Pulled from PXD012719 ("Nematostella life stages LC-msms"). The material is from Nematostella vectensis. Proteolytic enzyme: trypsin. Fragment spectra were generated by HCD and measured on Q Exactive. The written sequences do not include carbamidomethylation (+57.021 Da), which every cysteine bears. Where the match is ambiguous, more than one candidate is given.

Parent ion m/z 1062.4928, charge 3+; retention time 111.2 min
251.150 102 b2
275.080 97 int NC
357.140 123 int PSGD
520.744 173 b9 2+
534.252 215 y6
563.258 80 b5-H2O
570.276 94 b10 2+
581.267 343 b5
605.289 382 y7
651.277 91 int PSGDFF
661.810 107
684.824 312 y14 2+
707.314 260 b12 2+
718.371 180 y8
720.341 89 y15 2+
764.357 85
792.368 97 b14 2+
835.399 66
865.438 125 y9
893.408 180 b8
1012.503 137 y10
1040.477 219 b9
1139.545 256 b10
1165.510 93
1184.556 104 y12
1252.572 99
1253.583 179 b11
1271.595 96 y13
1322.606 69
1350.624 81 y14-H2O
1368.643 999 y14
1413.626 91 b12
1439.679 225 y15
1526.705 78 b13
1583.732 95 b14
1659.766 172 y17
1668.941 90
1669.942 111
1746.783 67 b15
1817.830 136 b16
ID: HLNSEPTNFVNCIGYAPSGDFFIAGSADGK 0.99
Mods: only the fixed ones
Calculated monoisotopic mass: 3184.4560 Da
Precursor mass error: +0.2 ppm
Cleavages seen: 18 of 29
Protein match: Actin-interacting protein 1 (NEMVEDRAFT_v1g164461, A7RZB4)
Position in protein: 184-213
Protein's organism: Nematostella vectensis
Measured neutral mass: 3184.457 Da
Order not shown by the fragments: H1-L2, N3-E5, P6-N8, G19-D20, G25-K30